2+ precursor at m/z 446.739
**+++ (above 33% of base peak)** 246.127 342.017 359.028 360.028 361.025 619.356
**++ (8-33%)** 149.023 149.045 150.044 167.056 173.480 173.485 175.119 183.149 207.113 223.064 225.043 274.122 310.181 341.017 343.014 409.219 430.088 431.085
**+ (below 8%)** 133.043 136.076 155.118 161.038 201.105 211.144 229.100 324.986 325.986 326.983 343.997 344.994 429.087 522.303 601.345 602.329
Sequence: C(cam)IPIFSR [99%]
Molecular formula: C40H65N11O10S | Protein match: Elongation factor Tu, chloroplastic (CHLRE_02g098450v5, A8I232) | Position in protein: 302-308 | Taxon: Chlamydomonas reinhardtii | Measured neutral mass: 891.463 Da | Stretches of unproven order: C1-I2, F5-S6
Peak identities:
| m/z | ion |
|---|---|
| 619.36 | y5 |
| 246.13 | a2 |
| 409.22 | y3 |
| 310.18 | y5^2+ |
| 274.12 | b2 |
| 175.12 | y1 |
| 522.30 | y4 |
| 133.04 | a1 |
| 602.33 | y5-NH3 |
| 601.35 | y5-H2O |

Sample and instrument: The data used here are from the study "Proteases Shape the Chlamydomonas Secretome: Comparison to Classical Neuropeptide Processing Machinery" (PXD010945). The sample derives from Chlamydomonas reinhardtii. Proteins were digested with trypsin. Mass spectrometer: Orbitrap Fusion. Fragmentation method: HCD.